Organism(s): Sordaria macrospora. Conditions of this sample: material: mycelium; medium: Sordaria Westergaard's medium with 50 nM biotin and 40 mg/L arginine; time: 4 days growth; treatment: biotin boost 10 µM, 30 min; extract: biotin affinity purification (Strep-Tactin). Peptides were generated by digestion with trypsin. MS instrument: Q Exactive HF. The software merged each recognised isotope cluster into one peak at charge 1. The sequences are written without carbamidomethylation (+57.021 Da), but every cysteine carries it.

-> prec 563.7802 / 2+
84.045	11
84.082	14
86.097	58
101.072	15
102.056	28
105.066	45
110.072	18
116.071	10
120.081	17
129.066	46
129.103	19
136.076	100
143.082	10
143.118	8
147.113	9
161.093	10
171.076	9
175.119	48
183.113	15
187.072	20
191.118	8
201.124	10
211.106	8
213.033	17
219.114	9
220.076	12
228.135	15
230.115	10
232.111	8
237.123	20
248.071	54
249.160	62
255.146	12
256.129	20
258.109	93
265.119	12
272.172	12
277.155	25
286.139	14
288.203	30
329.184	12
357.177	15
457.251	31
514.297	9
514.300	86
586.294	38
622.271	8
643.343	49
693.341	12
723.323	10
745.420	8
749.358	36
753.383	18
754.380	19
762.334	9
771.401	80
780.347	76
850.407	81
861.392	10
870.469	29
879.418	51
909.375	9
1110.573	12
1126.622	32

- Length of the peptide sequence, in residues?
  9 residues long.

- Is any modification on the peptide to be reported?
  No reportable modification.

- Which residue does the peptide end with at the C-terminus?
  R = arginine.

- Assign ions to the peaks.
  84.045: Imm-E-H2O
86.097: Imm-L/I
102.056: Imm-E
136.076: Imm-Y
175.119: y1+
249.160: a2+
255.146: y2-NH3+
272.172: y2+
277.155: b2+
457.251: y4+
586.294: y5+
749.358: y6+
850.407: y7+

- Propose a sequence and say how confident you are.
  LYTYEANPR, 99%

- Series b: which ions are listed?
  b2.